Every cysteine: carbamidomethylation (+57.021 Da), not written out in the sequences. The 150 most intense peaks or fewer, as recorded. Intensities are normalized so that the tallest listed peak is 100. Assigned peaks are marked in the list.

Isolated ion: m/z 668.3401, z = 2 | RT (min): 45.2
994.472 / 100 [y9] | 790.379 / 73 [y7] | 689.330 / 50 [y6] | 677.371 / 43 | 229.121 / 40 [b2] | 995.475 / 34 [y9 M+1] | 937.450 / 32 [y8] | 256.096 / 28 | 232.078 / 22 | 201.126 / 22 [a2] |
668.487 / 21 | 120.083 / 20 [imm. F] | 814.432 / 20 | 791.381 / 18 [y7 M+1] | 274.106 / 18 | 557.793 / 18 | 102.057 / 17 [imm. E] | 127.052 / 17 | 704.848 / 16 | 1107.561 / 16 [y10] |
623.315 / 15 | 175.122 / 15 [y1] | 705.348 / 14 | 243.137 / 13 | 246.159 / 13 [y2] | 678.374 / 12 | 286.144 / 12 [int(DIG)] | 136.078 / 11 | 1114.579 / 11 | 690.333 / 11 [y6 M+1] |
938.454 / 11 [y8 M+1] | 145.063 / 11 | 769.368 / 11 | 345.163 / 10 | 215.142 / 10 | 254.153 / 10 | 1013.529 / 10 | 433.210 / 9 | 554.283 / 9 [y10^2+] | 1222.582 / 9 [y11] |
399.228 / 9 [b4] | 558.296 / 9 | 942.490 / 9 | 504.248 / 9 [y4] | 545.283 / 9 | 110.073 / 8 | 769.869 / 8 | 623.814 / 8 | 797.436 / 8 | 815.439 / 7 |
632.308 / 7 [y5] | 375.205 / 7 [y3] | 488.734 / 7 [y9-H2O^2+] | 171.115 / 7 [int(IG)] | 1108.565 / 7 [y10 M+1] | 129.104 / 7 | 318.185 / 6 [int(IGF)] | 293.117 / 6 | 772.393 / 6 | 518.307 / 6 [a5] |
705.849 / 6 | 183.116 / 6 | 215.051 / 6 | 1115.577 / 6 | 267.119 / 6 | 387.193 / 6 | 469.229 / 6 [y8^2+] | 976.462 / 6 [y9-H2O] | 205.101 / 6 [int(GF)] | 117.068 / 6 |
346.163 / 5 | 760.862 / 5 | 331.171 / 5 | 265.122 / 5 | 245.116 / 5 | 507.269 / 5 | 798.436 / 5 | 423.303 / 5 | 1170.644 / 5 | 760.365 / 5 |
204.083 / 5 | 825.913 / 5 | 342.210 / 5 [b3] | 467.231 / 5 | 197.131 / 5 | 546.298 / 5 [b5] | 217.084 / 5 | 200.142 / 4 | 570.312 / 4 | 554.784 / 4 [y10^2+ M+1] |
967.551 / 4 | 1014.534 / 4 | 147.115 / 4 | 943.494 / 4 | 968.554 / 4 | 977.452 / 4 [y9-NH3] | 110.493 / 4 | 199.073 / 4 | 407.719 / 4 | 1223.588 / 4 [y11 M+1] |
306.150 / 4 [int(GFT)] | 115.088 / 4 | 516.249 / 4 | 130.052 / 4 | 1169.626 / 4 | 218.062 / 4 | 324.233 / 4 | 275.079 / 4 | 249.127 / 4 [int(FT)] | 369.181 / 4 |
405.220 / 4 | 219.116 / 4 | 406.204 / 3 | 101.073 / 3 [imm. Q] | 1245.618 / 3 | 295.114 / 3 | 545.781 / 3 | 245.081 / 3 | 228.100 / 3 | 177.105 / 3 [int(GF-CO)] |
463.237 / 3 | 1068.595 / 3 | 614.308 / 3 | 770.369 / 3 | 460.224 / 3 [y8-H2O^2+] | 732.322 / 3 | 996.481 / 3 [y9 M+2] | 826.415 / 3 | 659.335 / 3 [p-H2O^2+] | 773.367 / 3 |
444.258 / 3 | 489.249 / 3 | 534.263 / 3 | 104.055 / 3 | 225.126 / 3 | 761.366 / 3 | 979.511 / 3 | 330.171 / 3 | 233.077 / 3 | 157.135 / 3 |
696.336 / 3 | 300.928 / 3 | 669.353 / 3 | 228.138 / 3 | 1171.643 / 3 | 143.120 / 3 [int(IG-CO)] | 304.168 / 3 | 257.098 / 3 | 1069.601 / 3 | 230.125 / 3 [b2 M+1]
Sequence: LDIGFTGQEEAR (85%); LDLGFTGQEEAR (15%)
The I/L forms fit the peaks equally well.
Formula: C57H90N16O21
Calculated monoisotopic mass: 1334.6466 Da
Share of listed intensity explained: 47%
Bonds covered: 11 of 11
Likely interfering peptide: ACLLGCGVTTGIGAVHNTAK (3+, m/z 667.35): 147.115 (y1); 232.078 (b2); 345.163 (b3); 732.322 (b7); 797.436 (y8); 967.551 (y10); 1068.595 (y11)

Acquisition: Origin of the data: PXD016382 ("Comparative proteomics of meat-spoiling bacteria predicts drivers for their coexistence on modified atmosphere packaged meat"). The sample: material: bacterial cells; medium: meat simulation medium; time: exponential growth phase. Digestion: trypsin. These are HCD spectra acquired on Q Exactive HF-X.